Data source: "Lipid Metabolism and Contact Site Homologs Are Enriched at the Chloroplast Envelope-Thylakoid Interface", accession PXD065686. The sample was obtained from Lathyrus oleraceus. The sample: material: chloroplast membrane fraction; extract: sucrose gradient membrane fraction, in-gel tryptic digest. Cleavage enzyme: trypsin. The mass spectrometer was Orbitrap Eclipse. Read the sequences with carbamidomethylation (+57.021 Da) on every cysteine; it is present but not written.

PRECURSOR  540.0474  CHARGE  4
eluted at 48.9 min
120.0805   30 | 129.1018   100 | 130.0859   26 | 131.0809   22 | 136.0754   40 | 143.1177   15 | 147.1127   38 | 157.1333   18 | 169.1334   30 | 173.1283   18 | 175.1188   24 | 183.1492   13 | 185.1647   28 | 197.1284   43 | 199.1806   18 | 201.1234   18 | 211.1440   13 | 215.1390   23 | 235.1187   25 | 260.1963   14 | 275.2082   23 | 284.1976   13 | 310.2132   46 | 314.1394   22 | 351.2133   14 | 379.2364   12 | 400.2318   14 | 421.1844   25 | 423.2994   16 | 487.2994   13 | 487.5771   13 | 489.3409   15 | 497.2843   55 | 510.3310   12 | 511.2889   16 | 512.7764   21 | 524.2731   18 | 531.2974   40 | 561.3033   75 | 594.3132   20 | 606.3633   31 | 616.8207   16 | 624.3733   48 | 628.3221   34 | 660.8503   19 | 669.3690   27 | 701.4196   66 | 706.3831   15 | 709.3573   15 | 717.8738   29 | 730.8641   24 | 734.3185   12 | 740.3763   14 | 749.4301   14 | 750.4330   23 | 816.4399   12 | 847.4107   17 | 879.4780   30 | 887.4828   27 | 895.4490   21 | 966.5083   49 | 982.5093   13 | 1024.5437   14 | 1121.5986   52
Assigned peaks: y1 at 147.1127; y2 at 275.2082; y4 at 489.3409; y6 at 701.4196; y6^2+ at 351.2133; y7 at 816.4399; y8 at 887.4828; y9 at 1024.5437; y9^2+ at 512.7764; y10 at 1121.5986; y10^2+ at 561.3033; y12^2+ at 660.8503; y13^2+ at 717.8738; b2 at 211.1440; b3 at 310.2132; b4 at 423.2994; b5 at 510.3310; b6 at 624.3733; y1-H2O at 129.1018; y1-NH3 at 130.0859; y11-NH3^2+ at 616.8207; y13-NH3^2+ at 709.3573; b6-H2O at 606.3633; a2 at 183.1492; PHAD internal at 421.1844; PVISN internal at 511.2889
Plausible peptides:
- IPVISNVNAQPHADPDTIKK (near certain)
Mods: none
Elemental formula: C95H157N27O30
Matched intensity: 47%
Backbone bonds with an ion: 15 of 19
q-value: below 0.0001
Organism: Pisum sativum
Observed mass: 2156.160 Da
Order taken from the database: I1-P2, A9-Q10, P15-D16, T17-I18